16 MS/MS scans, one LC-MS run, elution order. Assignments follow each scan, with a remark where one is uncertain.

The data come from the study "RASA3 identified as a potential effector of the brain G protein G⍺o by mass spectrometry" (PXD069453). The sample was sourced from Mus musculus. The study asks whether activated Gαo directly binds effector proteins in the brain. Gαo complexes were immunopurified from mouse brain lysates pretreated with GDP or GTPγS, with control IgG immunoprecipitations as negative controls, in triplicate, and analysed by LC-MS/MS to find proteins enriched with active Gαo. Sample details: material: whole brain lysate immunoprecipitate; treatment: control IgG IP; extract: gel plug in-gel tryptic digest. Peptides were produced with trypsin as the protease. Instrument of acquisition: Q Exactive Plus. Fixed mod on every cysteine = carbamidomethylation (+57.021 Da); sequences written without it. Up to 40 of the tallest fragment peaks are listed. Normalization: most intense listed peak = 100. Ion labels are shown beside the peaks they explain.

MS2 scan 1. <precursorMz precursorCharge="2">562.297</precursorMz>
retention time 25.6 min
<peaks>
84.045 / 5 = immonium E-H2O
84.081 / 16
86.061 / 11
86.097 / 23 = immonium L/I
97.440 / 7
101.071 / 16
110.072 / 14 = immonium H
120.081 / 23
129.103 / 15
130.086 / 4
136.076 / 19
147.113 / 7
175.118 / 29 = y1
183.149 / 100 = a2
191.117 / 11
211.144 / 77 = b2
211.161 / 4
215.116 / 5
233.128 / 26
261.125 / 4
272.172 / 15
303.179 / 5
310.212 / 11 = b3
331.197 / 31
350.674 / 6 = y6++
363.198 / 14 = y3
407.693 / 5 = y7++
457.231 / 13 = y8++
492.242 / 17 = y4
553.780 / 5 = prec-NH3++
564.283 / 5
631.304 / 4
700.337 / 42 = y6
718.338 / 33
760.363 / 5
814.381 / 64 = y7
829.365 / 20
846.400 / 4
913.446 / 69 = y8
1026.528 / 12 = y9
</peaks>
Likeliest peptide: PIVNHAETSR
Match confidence: firm
Source protein: Cryptochrome-2 (Cry2, Q9R194)

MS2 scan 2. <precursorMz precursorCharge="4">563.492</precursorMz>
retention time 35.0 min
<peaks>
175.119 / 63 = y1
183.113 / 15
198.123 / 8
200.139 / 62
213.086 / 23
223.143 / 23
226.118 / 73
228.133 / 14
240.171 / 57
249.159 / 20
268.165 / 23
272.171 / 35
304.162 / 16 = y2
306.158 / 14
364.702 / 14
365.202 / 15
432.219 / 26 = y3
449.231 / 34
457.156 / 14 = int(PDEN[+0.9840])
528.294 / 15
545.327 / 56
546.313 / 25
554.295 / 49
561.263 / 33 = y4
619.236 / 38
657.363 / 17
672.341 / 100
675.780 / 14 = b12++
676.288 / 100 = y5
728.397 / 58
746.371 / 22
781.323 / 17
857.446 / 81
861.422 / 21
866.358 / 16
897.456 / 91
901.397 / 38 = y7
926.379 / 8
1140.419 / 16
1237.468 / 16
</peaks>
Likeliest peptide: IPDEN[+0.9840]GHDRAEDPQDEQER
Match confidence: good
Source protein: Ankyrin-2 (Ank2, Q8C8R3)

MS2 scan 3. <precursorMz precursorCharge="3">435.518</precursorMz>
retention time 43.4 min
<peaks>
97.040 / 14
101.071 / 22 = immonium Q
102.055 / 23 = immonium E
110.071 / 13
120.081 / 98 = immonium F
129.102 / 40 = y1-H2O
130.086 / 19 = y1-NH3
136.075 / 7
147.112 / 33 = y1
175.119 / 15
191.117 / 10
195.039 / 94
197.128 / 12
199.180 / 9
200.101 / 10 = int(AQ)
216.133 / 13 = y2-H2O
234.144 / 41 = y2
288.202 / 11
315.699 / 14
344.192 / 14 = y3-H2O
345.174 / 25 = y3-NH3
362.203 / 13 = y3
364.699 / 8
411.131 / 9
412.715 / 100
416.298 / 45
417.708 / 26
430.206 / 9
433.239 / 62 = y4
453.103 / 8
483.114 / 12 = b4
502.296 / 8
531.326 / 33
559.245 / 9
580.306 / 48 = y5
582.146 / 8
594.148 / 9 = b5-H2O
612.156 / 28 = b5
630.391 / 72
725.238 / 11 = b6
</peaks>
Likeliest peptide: ASRDEIFAQSK + an iron(III) ion in place of three protons (+52.911 Da) (site open)
Match confidence: good
Source protein: Myosin-10 (Myh10, Q61879)

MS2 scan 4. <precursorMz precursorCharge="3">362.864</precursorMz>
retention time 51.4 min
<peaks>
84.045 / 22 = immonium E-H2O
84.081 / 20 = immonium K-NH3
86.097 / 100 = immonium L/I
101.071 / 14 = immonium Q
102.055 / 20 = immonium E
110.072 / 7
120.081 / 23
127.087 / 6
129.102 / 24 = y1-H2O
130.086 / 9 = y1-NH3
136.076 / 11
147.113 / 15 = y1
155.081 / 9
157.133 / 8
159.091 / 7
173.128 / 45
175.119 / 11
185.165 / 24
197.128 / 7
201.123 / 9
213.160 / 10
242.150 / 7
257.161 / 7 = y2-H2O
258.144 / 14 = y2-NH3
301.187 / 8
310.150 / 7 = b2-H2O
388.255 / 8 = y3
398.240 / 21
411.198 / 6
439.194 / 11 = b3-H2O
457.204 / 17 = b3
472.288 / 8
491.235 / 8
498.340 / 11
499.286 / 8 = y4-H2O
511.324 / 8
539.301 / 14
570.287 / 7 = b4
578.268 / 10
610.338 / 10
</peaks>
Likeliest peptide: [+42.0106]-ERELELQK
Match confidence: fair

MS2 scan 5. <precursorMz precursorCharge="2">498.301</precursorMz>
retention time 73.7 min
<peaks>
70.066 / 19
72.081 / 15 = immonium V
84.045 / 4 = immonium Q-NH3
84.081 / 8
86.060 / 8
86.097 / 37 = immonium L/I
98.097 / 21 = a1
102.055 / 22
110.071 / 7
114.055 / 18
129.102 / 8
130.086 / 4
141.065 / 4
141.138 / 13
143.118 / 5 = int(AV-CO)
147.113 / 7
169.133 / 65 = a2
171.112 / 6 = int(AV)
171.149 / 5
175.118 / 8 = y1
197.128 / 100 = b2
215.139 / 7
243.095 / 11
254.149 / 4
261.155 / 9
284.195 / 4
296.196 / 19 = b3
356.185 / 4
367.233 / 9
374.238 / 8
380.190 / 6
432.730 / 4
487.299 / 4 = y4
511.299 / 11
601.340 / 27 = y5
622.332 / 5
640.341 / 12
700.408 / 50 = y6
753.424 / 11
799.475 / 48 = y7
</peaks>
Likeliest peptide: [+26.0157]-VAVVNQIAR
Match confidence: fair

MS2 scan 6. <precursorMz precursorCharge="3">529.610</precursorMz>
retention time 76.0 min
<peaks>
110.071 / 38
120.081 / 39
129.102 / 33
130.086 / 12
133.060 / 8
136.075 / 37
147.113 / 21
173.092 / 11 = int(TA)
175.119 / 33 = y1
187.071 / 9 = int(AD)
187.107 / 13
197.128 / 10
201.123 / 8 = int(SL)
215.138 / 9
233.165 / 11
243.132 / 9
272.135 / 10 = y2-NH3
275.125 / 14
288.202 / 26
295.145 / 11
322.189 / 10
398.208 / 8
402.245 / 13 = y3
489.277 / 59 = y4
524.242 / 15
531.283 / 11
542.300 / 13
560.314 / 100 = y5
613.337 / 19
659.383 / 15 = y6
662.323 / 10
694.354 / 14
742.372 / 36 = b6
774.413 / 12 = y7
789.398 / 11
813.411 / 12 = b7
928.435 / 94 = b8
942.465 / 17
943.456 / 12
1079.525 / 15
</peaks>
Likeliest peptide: [+42.0106]-LRETAEADVASLNR
Match confidence: fair

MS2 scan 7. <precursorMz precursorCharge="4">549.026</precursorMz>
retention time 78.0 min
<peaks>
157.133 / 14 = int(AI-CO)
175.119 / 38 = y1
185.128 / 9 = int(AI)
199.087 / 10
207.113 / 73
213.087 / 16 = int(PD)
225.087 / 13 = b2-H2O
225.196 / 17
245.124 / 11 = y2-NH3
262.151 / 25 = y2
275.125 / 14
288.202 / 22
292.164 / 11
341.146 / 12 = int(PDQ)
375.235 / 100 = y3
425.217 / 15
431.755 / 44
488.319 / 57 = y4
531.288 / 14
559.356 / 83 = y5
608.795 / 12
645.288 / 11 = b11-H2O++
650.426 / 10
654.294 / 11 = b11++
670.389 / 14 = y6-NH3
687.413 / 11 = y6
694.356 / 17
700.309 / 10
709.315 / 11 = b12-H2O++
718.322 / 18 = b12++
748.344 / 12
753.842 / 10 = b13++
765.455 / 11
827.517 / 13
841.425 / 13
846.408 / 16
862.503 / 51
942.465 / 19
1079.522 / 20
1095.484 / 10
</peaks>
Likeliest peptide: [+42.0106]-EAEKLESEHPDQAQAILSR
Match confidence: fair

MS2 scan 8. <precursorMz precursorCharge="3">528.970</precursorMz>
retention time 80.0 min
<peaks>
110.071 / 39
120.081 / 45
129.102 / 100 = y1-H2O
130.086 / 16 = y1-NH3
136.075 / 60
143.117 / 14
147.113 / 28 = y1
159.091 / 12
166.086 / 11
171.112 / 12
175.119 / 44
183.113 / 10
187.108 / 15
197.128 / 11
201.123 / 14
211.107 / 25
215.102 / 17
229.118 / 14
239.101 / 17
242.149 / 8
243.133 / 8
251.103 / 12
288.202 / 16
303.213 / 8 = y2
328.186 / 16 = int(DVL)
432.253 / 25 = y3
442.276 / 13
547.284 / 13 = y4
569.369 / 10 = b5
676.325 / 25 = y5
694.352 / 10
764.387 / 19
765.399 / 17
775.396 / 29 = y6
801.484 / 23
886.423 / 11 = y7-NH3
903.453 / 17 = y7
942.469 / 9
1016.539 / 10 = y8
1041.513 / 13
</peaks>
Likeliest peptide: LKDVLLQVEDERK
Match confidence: fair

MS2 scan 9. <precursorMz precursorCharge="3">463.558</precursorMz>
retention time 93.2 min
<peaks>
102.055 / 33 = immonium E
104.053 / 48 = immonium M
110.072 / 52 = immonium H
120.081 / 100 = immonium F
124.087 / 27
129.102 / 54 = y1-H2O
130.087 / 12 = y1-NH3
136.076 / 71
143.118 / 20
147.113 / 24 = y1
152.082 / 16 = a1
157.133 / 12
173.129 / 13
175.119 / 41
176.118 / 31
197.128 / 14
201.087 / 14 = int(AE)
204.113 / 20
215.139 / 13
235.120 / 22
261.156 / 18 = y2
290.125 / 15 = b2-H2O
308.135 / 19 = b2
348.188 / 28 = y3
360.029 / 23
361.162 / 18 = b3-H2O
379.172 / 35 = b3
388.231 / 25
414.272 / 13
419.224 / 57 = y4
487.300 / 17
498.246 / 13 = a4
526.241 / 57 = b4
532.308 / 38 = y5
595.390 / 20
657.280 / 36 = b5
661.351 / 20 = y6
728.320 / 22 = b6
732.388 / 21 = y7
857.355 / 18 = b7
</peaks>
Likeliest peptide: [+42.0106]-HQAFMAELASNK
Match confidence: good
Source protein: Spectrin beta chain, non-erythrocytic 1 (Sptbn1, Q62261)

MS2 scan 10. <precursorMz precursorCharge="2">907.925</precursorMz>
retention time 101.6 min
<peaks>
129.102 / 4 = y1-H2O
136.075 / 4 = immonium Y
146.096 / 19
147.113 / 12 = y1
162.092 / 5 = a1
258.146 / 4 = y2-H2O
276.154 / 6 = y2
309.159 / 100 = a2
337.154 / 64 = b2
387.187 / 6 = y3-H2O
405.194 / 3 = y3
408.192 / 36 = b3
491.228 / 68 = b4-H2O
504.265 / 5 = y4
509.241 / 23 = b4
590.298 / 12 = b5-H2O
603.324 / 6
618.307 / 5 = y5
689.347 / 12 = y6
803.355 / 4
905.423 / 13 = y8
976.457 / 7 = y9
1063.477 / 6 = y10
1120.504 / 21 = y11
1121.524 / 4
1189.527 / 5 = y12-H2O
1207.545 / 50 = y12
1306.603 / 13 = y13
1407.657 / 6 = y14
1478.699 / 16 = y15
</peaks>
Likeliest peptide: [+26.0157]-YFATVSGSASEANVEEK
Match confidence: good
Source protein: Unconventional myosin-Va (Myo5a, Q99104)

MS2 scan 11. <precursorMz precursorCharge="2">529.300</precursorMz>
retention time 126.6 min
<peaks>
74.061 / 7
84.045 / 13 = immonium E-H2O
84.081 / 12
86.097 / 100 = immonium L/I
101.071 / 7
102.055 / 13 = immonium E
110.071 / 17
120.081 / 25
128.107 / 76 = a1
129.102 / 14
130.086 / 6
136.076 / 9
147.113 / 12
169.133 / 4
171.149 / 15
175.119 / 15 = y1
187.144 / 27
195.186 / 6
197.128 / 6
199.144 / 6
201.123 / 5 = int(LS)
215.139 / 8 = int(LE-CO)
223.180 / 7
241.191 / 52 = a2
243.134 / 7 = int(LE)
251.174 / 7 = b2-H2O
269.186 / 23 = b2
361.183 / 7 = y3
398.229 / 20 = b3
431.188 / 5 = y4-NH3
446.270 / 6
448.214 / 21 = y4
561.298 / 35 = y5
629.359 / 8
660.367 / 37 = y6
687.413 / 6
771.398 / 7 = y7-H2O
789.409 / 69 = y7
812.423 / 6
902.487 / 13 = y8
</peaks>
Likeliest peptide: [+42.0106]-LLEVLSGER
Match confidence: tentative
Not ruled out: [+42.0106]-LLEVISGER - tentative
The sequence fits with Ile and with Leu.

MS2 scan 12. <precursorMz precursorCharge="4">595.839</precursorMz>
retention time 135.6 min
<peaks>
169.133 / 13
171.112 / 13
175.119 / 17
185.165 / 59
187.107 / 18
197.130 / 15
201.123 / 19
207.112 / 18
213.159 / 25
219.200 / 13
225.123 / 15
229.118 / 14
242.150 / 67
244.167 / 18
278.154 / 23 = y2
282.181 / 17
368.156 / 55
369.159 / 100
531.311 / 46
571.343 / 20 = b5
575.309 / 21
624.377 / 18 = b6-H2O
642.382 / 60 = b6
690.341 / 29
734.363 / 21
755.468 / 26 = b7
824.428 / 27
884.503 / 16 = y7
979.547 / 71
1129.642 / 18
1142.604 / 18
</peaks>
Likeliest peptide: DKITIAILQLQEEDKLHIMK with an M+1 precursor
Match confidence: good
Source protein: Glutamate receptor ionotropic, kainate 3 (Grik3, B1AS29)

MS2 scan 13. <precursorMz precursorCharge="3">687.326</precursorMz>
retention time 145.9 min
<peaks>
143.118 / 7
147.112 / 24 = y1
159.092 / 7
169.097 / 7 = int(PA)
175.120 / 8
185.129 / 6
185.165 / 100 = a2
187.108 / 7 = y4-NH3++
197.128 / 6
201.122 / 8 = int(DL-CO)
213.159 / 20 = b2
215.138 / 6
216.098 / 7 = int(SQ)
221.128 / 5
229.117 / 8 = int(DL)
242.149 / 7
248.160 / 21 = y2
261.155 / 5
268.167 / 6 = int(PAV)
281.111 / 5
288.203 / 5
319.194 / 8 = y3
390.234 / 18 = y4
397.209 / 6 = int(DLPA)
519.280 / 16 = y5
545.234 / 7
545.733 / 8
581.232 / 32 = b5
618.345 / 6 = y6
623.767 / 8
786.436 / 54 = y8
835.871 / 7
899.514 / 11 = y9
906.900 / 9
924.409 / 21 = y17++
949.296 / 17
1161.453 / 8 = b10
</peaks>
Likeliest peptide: LVSQDNFGFDLPAVEAATK, carrying a calcium ion in place of two protons (+37.947 Da) at an undetermined site
Match confidence: good
Source protein: Spectrin beta chain, non-erythrocytic 1 (Sptbn1, Q62261)

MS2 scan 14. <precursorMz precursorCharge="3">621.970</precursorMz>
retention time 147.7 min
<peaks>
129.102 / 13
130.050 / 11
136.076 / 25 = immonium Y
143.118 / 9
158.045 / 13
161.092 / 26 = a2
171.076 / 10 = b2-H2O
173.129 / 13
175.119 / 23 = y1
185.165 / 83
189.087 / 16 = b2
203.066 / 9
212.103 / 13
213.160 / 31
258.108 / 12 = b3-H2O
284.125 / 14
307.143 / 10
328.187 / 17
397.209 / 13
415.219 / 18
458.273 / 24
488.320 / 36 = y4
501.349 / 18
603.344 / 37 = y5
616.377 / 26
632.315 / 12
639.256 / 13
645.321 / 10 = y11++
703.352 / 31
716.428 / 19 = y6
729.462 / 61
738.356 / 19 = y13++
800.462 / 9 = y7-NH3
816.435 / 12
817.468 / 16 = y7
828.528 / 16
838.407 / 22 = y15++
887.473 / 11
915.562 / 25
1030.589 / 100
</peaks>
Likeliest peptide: TSSIADEGTYTLDSILR + a sodium ion in place of a proton (+21.982 Da) (site open)
Match confidence: good
Source protein: Unconventional myosin-Va (Myo5a, Q99104)

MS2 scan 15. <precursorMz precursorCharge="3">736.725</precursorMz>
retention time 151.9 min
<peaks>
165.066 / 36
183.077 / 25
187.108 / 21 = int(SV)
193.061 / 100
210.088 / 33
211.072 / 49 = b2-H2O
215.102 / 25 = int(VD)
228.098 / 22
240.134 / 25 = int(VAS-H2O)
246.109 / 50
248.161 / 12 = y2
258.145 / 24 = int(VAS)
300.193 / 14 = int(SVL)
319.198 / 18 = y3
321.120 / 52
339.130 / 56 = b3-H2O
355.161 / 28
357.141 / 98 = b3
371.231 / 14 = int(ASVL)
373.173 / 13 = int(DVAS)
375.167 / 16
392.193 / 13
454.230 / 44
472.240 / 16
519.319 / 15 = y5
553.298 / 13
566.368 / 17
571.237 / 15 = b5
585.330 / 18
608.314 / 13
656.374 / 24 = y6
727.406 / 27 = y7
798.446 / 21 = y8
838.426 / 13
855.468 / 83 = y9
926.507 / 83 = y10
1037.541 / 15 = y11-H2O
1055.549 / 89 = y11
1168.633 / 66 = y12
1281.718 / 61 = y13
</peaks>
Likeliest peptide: [+42.0106]-EGQVDVASVLLEAGAAHSLATK
Match confidence: good
Source protein: Ankyrin-2 (Ank2, Q8C8R3)

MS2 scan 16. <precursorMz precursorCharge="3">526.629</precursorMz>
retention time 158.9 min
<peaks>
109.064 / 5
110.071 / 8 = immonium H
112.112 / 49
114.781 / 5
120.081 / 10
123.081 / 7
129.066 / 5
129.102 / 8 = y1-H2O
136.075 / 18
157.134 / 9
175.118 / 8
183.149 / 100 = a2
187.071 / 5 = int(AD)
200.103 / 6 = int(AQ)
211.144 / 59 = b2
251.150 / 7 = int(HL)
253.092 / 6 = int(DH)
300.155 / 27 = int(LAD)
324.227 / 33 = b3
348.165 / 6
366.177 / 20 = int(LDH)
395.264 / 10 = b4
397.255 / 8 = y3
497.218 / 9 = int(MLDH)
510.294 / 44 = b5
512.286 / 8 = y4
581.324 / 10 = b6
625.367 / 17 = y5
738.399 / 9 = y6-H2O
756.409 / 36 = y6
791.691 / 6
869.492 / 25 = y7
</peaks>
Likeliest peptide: [+26.0157]-ALLADAQIMLDHLK
Match confidence: good
Source protein: Unconventional myosin-XVIIIa (Myo18a, Q9JMH9)